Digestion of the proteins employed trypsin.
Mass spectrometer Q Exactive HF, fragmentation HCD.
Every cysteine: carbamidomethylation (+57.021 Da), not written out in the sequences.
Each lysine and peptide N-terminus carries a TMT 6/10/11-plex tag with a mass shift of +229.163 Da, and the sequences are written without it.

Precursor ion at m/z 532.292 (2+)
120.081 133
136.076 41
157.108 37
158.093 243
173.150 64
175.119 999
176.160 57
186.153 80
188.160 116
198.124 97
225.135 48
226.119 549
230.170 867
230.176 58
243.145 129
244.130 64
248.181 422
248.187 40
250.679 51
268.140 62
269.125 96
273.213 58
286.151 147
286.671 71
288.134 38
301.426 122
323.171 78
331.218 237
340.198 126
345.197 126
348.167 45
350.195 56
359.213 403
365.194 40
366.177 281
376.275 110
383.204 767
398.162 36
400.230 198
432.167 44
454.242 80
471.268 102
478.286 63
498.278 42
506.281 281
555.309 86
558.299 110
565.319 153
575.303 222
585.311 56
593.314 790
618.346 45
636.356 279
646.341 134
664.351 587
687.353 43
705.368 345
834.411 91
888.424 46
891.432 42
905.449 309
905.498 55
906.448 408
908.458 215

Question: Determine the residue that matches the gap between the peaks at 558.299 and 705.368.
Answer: The observed gap, 147.069, agrees with the residue mass of phenylalanine (F), 147.068.

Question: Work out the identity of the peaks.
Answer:
mz,ion
175.119,y1 +R
400.230,y3 +PQ
471.268,y4 +A
558.299,y5 +S
705.368,y6 +F
359.213,b1 +E
506.281,b2 +F
593.314,b3 +S
664.351,b4 +A
157.108,y1-H2O
158.093,y1-NH3
286.151,y2-NH3
383.204,y3-NH3
454.242,y4-NH3
687.353,y6-H2O
575.303,b3-H2O
646.341,b4-H2O
331.218,a1
478.286,a2
565.319,a3
636.356,a4
198.124,PQ-CO internal
226.119,PQ internal
120.081,imm(F)
230.170,tag ion

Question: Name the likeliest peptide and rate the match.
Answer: EFSAPQR, probability 98%